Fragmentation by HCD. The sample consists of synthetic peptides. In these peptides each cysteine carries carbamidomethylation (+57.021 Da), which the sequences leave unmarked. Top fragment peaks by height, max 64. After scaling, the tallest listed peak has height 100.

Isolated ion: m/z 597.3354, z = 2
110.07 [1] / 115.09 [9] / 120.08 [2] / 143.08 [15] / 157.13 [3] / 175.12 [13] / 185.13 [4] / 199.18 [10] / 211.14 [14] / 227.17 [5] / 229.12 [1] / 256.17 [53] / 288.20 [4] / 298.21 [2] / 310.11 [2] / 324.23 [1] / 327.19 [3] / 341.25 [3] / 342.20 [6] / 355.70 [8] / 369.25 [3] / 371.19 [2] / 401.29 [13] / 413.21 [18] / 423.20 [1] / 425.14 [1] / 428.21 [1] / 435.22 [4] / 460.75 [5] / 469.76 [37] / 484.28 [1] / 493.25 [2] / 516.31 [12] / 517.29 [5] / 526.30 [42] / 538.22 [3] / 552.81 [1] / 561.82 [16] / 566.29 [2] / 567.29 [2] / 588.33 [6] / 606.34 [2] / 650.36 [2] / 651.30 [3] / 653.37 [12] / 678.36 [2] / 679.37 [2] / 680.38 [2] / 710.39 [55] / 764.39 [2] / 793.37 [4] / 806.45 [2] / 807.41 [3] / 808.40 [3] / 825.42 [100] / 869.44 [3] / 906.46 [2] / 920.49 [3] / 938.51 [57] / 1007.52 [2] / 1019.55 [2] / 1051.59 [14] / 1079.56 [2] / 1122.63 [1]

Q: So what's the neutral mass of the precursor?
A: 1192.656 Da. Working: subtract the proton mass 1.00728 from the m/z, then multiply by 2.

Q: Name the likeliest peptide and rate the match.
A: AALLDGHDLLR, 0.99

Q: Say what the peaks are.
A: [(110.07, "immonium H"), (115.09, "a2"), (143.08, "b2"), (157.13, "int(AL-28)"), (175.12, "y1"), (185.13, "int(AL)"), (199.18, "int(LL-28)"), (227.17, "int(LL)"), (229.12, "int(LD)"), (256.17, "b3"), (288.20, "y2"), (298.21, "int(ALL)"), (310.11, "int(DGH)"), (327.19, "y5^2"), (341.25, "a4"), (342.20, "int(LLD)"), (355.70, "y6^2"), (369.25, "b4"), (401.29, "y3"), (413.21, "y7^2"), (423.20, "int(LDGH)"), (425.14, "int(DGHD)"), (460.75, "y8-18^2"), (469.76, "y8^2"), (484.28, "b5"), (516.31, "y4"), (517.29, "y9-18^2"), (526.30, "y9^2"), (552.81, "y10-18^2"), (561.82, "y10^2"), (588.33, "p-18^2"), (650.36, "a7"), (653.37, "y5"), (678.36, "b7"), (710.39, "y6"), (807.41, "y7-18"), (808.40, "y7-17"), (825.42, "y7"), (906.46, "b9"), (920.49, "y8-18"), (938.51, "y8"), (1019.55, "b10"), (1051.59, "y9"), (1122.63, "y10")]

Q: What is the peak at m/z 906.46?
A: What appears at m/z 906.46 is b9, namely the first 9 residues (AALLDGHDL), charge 1+.